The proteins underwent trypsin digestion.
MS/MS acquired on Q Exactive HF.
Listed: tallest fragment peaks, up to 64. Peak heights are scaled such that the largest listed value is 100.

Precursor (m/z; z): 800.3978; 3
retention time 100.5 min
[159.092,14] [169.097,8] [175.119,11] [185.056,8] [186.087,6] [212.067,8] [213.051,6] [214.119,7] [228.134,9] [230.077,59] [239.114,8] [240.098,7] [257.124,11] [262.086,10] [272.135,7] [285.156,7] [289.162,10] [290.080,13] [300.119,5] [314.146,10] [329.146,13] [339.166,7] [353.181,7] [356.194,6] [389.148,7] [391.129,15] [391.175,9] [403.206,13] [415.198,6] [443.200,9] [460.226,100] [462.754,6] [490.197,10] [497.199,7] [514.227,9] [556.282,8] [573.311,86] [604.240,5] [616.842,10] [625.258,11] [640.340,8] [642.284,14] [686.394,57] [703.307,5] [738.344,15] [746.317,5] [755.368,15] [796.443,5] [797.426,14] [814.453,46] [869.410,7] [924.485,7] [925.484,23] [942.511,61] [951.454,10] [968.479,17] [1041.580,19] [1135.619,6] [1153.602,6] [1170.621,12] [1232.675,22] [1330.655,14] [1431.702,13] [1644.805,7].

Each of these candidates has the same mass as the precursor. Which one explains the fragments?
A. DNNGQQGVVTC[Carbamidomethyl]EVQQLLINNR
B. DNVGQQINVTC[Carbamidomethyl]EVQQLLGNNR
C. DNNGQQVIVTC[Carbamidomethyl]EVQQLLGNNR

The answer is B, DNVGQQINVTC[Carbamidomethyl]EVQQLLGNNR. b and y ions matched: 4 for A, 20 for B and 15 for C.

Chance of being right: 99%
Annotated peaks:
* 175.119 = y_1
* 186.087 = int GQ
* 212.067 = b_2-H2O
* 213.051 = b_2-NH3
* 214.119 = int NV
* 228.134 = int IN
* 230.077 = b_2
* 257.124 = int QQ
* 262.086 = int TC[Carbamidomethyl]
* 272.135 = y_2-NH3
* 285.156 = int VGQ
* 289.162 = y_2
* 290.080 = int C[Carbamidomethyl]E
* 314.146 = int GQQ
* 329.146 = b_3
* 356.194 = int QIN
* 389.148 = int C[Carbamidomethyl]EV
* 391.129 = int TC[Carbamidomethyl]E
* 403.206 = y_3
* 443.200 = y_4-NH3
* 460.226 = y_4
* 490.197 = int VTC[Carbamidomethyl]E
* 497.199 = b_5-NH3
* 514.227 = b_5
* 556.282 = y_5-NH3
* 573.311 = y_5
* 625.258 = b_6-NH3
* 642.284 = b_6
* 686.394 = y_6
* 738.344 = b_7-NH3
* 755.368 = b_7
* 797.426 = y_7-NH3
* 814.453 = y_7
* 869.410 = b_8
* 925.484 = y_8-NH3
* 942.511 = y_8
* 951.454 = b_9-NH3
* 968.479 = b_9
* 1041.580 = y_9
* 1153.602 = y_10-NH3
* 1170.621 = y_10
* 1330.655 = y_11
* 1431.702 = y_12
* 1644.805 = y_14